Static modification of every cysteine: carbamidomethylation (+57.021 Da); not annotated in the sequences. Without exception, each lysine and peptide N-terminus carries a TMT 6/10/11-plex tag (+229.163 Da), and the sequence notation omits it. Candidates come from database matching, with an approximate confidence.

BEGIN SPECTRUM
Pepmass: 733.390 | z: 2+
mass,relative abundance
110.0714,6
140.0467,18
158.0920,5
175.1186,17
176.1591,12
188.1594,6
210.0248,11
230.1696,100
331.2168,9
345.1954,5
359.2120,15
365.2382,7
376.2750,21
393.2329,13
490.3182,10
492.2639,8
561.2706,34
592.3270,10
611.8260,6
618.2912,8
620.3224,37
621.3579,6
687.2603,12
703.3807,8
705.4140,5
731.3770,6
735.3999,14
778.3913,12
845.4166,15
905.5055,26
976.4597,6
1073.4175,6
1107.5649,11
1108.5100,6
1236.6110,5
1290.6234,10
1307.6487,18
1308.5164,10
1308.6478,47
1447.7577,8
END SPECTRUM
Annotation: {"230.1696": "cleaved tag", "331.2168": "a1", "359.2120": "b1", "376.2750": "y1", "490.3182": "y2", "561.2706": "b3", "618.2912": "b4", "621.3579": "y3", "703.3807": "a5", "731.3770": "b5", "735.3999": "y4", "845.4166": "b6", "905.5055": "y6", "976.4597": "b7", "1107.5649": "y8"}
Shortlist:
1. ESDGINMNK (firm, 99%)
Modifications: only the fixed ones
Molecular formula: C55[13C]8H106N14[15N]2O21S
Calculated mass: 1464.7648 Da
Share of listed intensity explained: 49%
Bonds covered: 7 of 8
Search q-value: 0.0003
Source protein: Programmed cell death protein 10 dimerisation domain-containing protein (NEMVEDRAFT_v1g246324, A7SN69)
Observed mass: 1464.765 Da

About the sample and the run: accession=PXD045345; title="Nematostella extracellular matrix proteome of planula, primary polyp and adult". The sample is from Nematostella vectensis. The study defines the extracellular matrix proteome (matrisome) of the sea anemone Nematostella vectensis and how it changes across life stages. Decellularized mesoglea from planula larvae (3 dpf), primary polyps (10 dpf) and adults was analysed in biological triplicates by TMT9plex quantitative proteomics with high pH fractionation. The sample: material: decellularized mesoglea (extracellular matrix). Enzymatic digestion was performed using trypsin. Which instrument? Q Exactive.